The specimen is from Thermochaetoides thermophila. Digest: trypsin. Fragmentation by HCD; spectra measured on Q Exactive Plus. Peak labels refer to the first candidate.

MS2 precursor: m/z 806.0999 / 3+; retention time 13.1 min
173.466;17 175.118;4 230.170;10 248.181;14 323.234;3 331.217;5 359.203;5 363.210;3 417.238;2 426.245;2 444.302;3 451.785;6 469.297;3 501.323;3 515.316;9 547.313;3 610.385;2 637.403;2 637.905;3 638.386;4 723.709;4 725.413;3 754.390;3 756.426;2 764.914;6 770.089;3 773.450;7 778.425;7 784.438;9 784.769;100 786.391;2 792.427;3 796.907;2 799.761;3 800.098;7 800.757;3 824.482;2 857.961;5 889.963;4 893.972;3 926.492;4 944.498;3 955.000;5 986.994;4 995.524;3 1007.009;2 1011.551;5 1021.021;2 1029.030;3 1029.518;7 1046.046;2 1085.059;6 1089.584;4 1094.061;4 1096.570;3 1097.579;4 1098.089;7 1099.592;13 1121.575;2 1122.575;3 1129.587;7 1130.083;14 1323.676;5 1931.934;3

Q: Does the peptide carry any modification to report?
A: Yes, as follows: a TMT 6/10/11-plex tag on the N-terminus, oxidation on M13 and a TMT 6/10/11-plex tag on K17.

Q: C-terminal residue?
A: It is arginine (R).

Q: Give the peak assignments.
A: 175.118 [y1 +R], 323.234 [y3++ +LK[TMT6plex]], 547.313 [y7++], 796.907 [y12++], 889.963 [y14++ +SV], 986.994 [y16++ +GH], 331.217 [b1 +[TMT6plex]-T], 444.302 [b2 +I], 501.323 [b3 +G], 638.386 [b4 +H], 725.413 [b5 +S], 363.210 [b5++], 824.482 [b6 +V], 1323.676 [b11], 786.391 [b13++ +TM[Oxidation]], 1121.575 [b17++], 515.316 [y7-CH4SO++], 764.914 [y12-CH4SO++], 857.961 [y14-CH4SO++], 955.000 [y16-CH4SO++], 610.385 [a4], 784.769 [p-CH4SO+++], 800.098 [p-H2O+++], 230.170 [tag ion]

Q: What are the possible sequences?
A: [TMT6plex]-TIGHSVTGPEDTM[Oxidation]AELK[TMT6plex]R (0.99)